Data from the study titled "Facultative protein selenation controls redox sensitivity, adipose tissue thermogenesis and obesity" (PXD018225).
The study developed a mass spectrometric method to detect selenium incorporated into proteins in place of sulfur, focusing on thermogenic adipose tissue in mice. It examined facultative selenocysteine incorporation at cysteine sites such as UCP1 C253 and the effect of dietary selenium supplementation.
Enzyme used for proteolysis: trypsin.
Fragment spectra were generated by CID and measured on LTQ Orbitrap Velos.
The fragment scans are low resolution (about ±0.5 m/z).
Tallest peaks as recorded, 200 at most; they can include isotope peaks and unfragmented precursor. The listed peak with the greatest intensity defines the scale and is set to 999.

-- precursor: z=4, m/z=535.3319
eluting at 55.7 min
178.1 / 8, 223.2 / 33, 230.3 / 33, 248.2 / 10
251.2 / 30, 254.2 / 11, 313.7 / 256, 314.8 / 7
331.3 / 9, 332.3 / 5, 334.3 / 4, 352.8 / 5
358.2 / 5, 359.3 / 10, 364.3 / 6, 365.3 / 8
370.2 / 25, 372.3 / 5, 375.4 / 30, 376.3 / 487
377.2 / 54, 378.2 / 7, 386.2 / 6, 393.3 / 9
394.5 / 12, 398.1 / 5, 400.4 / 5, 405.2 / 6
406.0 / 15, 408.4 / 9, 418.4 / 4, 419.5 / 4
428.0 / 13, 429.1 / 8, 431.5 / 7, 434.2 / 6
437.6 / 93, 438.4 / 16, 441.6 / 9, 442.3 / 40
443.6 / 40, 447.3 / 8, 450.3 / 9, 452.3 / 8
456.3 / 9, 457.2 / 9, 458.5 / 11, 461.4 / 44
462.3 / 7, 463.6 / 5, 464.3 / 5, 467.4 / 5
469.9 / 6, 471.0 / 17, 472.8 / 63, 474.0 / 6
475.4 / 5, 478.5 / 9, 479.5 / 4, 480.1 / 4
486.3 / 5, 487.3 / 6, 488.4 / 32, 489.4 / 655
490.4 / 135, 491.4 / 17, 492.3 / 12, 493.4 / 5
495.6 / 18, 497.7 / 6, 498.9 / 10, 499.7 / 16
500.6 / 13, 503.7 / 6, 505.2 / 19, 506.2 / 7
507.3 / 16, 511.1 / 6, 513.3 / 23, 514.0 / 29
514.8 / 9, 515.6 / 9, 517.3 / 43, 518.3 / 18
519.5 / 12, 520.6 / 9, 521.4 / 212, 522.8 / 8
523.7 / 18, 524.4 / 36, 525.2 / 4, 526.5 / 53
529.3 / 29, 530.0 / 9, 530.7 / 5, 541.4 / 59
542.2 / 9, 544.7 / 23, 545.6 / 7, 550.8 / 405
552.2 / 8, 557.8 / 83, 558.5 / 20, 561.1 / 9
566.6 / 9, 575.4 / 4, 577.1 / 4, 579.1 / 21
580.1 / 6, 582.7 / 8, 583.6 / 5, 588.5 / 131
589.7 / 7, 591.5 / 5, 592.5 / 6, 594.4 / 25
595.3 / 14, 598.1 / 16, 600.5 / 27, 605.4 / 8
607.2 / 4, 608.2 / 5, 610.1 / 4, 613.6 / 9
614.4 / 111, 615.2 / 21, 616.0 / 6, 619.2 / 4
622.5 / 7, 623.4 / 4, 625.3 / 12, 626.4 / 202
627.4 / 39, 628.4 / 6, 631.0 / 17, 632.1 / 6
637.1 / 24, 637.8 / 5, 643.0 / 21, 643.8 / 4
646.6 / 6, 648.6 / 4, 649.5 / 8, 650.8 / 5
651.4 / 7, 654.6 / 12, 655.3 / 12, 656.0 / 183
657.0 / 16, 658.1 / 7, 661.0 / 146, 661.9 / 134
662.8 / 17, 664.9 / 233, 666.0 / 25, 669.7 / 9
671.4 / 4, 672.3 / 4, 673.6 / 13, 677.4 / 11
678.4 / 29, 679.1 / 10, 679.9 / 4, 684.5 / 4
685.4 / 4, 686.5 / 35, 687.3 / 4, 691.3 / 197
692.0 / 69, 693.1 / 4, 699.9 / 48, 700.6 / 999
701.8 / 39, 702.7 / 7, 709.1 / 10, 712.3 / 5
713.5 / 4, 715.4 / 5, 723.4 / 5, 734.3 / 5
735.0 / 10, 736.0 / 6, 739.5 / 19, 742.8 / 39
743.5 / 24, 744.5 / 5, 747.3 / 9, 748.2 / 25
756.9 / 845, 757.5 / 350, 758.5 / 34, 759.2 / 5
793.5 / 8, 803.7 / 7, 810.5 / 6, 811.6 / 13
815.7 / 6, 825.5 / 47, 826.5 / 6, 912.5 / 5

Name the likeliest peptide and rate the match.
[TMT6plex]-C[Nethylmaleimide]K[TMT6plex]ELGITALHIK[TMT6plex] [firm, 99%]

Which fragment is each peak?
b8(2+) = 700.6 | b9(2+) = 756.9 | y2 = 489.4 | y1 = 376.3 | b10(3+) = 550.8 | y3(2+) = 313.7 | b7(2+) = 664.9 | y3 = 626.4 | b8-18(2+) = 691.3 | b7-18(2+) = 656.0 | y2+i = 490.4 | b11(3+) = 588.5 | b6(2+) = 614.4 | b5(2+) = 557.8 | y8(2+) = 541.4 | y1+i = 377.2 | b10(2+) = 825.5 | y3+i = 627.4